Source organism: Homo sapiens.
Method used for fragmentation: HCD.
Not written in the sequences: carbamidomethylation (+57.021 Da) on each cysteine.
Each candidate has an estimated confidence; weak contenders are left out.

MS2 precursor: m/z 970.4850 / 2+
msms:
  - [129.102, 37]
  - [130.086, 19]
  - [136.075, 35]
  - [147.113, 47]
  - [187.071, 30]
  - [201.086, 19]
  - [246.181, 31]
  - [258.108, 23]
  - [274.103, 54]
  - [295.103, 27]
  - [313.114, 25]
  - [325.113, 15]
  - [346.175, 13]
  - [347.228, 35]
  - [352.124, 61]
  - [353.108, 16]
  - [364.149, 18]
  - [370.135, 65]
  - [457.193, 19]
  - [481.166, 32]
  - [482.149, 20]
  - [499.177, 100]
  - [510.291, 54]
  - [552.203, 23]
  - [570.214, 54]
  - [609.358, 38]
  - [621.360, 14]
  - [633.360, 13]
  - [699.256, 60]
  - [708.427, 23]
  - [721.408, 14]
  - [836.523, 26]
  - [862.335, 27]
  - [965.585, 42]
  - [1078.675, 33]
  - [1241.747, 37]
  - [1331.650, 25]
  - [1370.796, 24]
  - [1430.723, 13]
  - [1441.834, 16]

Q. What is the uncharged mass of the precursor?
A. Mass (neutral) 1938.955 Da, computed as (m/z − 1.00728) × 2.

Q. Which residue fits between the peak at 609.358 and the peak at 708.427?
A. Taking the difference yields 99.069, in agreement with valine (V), residue mass 99.068.

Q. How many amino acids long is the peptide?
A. Residues: 17.

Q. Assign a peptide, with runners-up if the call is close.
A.
* [-17.0265]-QNSGEAEYIEKVVYTVK [very strong]

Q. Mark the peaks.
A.
* 147.113 = y1 +K
* 246.181 = y2 +V
* 347.228 = y3 +T
* 510.291 = y4 +Y
* 609.358 = y5 +V
* 708.427 = y6 +V
* 836.523 = y7 +K
* 621.360 = y10++ +YIE
* 313.114 = b3 +[-17.0265]-QNS
* 370.135 = b4 +G
* 499.177 = b5 +E
* 570.214 = b6 +A
* 699.256 = b7 +E
* 129.102 = y1-H2O
* 130.086 = y1-NH3
* 295.103 = b3-H2O
* 352.124 = b4-H2O
* 353.108 = b4-NH3
* 481.166 = b5-H2O
* 482.149 = b5-NH3
* 552.203 = b6-H2O
* 187.071 = int GE
* 201.086 = int EA
* 258.108 = int GEA
* 274.103 = int SGE
* 364.149 = int AEY
* 136.075 = Imm-Y

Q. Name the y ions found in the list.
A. y1, y2, y3, y4, y5, y6, y7 and y10.

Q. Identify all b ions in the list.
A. b3, b4, b5, b6 and b7.

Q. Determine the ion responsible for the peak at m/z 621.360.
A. What appears at m/z 621.360 is y10++, namely the last 10 residues (YIEKVVYTVK), charge 2+.

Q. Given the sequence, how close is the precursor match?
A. Referenced to the computed m/z of 970.4860, the error is -1.0 ppm.